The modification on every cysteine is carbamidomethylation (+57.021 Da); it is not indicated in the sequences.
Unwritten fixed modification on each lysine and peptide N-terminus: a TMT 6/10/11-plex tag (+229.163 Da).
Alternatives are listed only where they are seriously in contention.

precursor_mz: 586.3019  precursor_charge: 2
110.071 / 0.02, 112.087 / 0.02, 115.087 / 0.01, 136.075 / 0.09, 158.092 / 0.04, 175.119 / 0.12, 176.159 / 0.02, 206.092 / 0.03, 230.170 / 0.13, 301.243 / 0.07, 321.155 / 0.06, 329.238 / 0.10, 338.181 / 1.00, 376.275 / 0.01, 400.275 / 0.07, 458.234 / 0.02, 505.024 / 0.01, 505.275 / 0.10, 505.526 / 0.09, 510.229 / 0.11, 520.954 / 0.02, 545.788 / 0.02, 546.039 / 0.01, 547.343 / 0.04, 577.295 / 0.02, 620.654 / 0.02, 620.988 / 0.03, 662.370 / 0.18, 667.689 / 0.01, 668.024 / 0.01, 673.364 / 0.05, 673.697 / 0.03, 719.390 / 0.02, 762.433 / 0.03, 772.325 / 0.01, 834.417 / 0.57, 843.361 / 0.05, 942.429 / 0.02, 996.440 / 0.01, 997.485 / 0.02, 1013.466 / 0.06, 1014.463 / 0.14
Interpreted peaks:
m/z 175.12: y1+ +R
m/z 338.18: y2+ +Y
m/z 510.23: y4+ +GD
m/z 772.33: y6+ +FD
m/z 843.36: y7+ +A
m/z 329.24: b1+ +V
m/z 400.28: b2+ +A
m/z 547.34: b3+ +F
m/z 662.37: b4+ +D
m/z 719.39: b5+ +G
m/z 834.42: b6+ +D
m/z 997.49: b7+ +Y
m/z 158.09: y1-NH3+
m/z 321.16: y2-NH3+
m/z 301.24: a1+
m/z 577.30: parent-H2O++
m/z 112.09: imm(R-NH3)
m/z 136.08: imm(Y)
m/z 230.17: whole tag
Putative peptide: VAFDGDYR - 99%
Modifications: only the fixed ones
Chemical formula: C50[13C]4H79N12[15N]O16
Intensity explained: 78%
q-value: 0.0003
Protein: CTHRC1 C-terminal domain-containing protein (NEMVEDRAFT_v1g197953, A7RJB4)
Observed mass: 1170.589 Da
Order not fixed by the main ion series: none

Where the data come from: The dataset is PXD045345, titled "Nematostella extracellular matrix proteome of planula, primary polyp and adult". organism=Nematostella vectensis. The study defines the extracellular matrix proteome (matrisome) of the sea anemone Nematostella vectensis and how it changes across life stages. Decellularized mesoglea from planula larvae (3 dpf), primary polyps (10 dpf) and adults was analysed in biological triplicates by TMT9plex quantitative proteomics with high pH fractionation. Experimental condition: material: decellularized mesoglea (extracellular matrix). Peptides were produced with trypsin as the protease. Mass spectrometer used: Q Exactive.